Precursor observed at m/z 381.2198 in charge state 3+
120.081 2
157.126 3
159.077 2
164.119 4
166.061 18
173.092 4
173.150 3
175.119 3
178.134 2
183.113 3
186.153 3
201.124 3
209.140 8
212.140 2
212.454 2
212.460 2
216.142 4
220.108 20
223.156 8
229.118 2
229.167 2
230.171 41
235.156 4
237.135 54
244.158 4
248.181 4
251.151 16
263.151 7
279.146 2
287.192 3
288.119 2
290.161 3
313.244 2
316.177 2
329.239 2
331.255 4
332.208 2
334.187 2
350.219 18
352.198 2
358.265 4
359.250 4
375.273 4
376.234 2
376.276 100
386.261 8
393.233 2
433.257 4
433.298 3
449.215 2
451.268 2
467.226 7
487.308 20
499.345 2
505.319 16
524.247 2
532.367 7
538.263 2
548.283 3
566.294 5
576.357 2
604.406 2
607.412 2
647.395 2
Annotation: 376.276: y1, 505.319: y2, 576.357: y3, 237.135: b2, 350.219: b3, 451.268: b4, 566.294: b5, 358.265: y1-H2O, 359.250: y1-NH3, 487.308: y2-H2O, 244.158: y2-H2O++, 332.208: b3-H2O, 433.257: b4-H2O, 548.283: b5-H2O, 209.140: a2, 223.156: internal HL-CO, 251.151: internal HL, 288.119: internal TDA, 334.187: internal HLT-H2O, 352.198: internal HLT, 467.226: internal HLTD, 230.171: tag ion
Sequence: VHLTDAEK(tmt), probability 99%
Share of listed intensity explained: 67%
Measured neutral mass: 1140.638 Da

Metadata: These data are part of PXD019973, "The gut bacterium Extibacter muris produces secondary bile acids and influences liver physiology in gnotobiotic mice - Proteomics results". Derived from Mus musculus. Conditions of this sample: material: liver. Digested with trypsin. Instrument for these spectra: Q Exactive HF.